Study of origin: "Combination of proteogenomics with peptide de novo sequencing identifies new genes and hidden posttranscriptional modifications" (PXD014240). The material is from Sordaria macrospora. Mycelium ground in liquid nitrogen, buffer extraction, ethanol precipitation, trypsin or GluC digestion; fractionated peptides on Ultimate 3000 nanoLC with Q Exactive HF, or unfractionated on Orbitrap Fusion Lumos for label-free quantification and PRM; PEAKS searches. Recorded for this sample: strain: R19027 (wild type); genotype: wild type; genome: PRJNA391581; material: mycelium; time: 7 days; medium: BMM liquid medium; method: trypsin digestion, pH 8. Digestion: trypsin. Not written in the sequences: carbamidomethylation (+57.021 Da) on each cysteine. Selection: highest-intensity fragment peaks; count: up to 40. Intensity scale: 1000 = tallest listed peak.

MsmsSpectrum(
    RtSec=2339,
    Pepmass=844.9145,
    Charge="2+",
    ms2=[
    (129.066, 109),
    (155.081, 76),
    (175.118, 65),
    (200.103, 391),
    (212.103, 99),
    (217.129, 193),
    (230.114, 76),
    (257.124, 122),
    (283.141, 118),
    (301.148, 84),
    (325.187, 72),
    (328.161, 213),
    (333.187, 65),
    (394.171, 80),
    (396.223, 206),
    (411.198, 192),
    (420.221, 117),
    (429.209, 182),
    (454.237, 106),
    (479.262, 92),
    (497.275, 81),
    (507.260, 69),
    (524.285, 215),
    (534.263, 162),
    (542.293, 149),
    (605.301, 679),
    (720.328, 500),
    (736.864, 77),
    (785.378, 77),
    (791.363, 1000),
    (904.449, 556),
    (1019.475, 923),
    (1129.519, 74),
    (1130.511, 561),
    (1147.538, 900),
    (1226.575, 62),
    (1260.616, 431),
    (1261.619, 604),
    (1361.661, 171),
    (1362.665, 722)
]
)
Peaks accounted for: 129.07 b2, 175.12 y1, 200.10 b3, 212.10 int. QT-H2O, 230.11 int. QT, 257.12 int. GAQ, 283.14 int. AQT-H2O, 301.15 int. AQT, 328.16 b4, 333.19 y3, 411.20 b5-H2O, 420.22 y4, 429.21 b5, 524.29 b6-H2O, 534.26 y5, 542.29 b6, 605.30 y6, 720.33 y7, 785.38 b8, 791.36 y8, 904.45 y9, 1019.48 y10, 1129.52 y11-H2O, 1130.51 y11-NH3, 1147.54 y11, 1260.62 y12, 1261.62 y12 13C, 1361.66 y13
Assignment: AGAQTLQDIADANSGTR (99%)
PTMs: none | Calculated monoisotopic mass: 1687.8125 Da | Matched intensity: 83% | Cleavages seen: 14 of 16 | Protein: Peptide hydrolase (SMACR_01180, A0A8S8ZSW9) | Taxon: Sordaria macrospora | Precursor neutral mass: 1687.814 Da | Residues the ladder does not order: A1-G2, G15-T16